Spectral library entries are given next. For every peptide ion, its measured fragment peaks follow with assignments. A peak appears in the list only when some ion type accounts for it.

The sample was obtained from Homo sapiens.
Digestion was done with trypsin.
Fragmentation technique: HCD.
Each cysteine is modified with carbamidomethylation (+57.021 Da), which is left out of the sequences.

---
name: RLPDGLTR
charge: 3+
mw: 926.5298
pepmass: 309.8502
mass: [276.17, 270.19, 539.29, 446.27, 482.27, 242.20, 521.28, 175.12, 561.30, 389.25, 157.11, 259.14, 543.29, 213.09, 143.12, 184.13, 253.17, 428.26, 158.09, 214.63, 258.16, 195.13, 112.09, 320.67, 329.68, 261.15, 634.37, 171.11, 138.59, 511.30, 371.24, 241.64]
ab: [100, 67, 32, 26, 18, 15, 12, 11, 9, 9, 6, 6, 5, 5, 5, 4, 3, 3, 3, 3, 2, 2, 2, 2, 2, 2, 2, 2, 1, 1, 1, 1]
ann: ["y2", "b2", "b5", "y4", "b4", "a2", "b5-H2O", "y1", "y5", "y3", "y1-H2O", "y2-NH3", "y5-H2O", "int PD", "int GL-CO", "b3^2+", "b2-NH3", "y4-H2O", "y1-NH3", "y4-H2O^2+", "y2-H2O", "y3^2+", "imm. R-NH3", "y6-H2O^2+", "y6^2+", "b5-H2O^2+", "b6-H2O", "int GL", "y2^2+", "a5", "y3-H2O", "b4^2+"]
Confidence: secure, 99%

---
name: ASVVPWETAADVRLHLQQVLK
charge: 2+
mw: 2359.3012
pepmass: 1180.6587
mass: [1002.55, 240.13, 2004.11, 1233.78, 258.14, 1051.07, 873.46, 357.21, 329.22, 1002.03, 413.18, 1171.66, 1107.62, 994.05, 284.14, 1591.92, 615.38, 1348.80, 1745.93, 728.47, 1490.90, 1001.52, 1127.53, 1134.70, 487.32, 993.55, 256.14, 514.23, 1419.84, 796.47, 865.53, 1907.06, 864.46, 585.26, 640.35, 1873.98, 992.52, 359.26, 1986.09]
ab: [100, 63, 46, 43, 39, 23, 22, 16, 15, 15, 13, 13, 12, 12, 12, 11, 10, 9, 9, 8, 8, 8, 7, 7, 7, 6, 4, 4, 4, 4, 4, 3, 3, 3, 3, 3, 3, 3, 3]
ann: ["y17^2+", "b3-H2O", "y17", "y10", "b3", "b19^2+", "b16^2+", "b4", "a4", "b18^2+ M+1", "int PWE", "prec-H2O^2+", "b20^2+", "y17-NH3^2+", "int PW", "y14", "y5", "y11", "b16", "y6", "y13", "b18^2+", "b11", "y9", "y4", "y17-H2O^2+", "int PW-CO", "int PWET", "y12", "y14^2+", "y7", "y16", "b16-H2O^2+", "int PWETA", "b6", "b17", "b18-H2O^2+", "y3", "y17-H2O"]
Confidence: secure, 99%

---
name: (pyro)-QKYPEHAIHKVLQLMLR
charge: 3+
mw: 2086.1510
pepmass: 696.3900
mass: [842.99, 403.20, 608.32, 657.85, 616.68, 773.48, 872.54, 562.33, 569.35, 690.39, 385.19, 240.13, 690.71, 136.08, 924.52, 500.82, 778.42, 714.39, 729.94, 175.12, 544.27, 660.39, 766.35, 661.41, 1000.63, 222.12, 1087.53, 900.48, 375.20, 625.89, 629.30, 532.33, 648.85, 419.24, 110.07, 288.20]
ab: [100, 51, 50, 42, 40, 37, 36, 33, 25, 24, 23, 22, 22, 21, 21, 20, 19, 19, 18, 16, 15, 14, 14, 8, 8, 8, 7, 6, 6, 5, 5, 5, 5, 4, 4, 4]
ann: ["y14^2+", "b3", "b10^2+", "b11^2+", "y15^3+", "y6", "y7", "y14^3+", "y9^2+", "prec-H2O^3+", "b3-H2O", "b2", "prec-NH3^3+", "imm. Y", "y15^2+", "y8^2+", "b13^2+", "b12^2+", "y12^2+", "y1", "b9^2+", "y5", "b6", "y11^2+", "y8", "b2-H2O", "b9", "b15^2+", "a3", "y10^2+", "b5", "y4", "b11-H2O^2+", "y3", "imm. H", "y2"]
Confidence: secure, 99%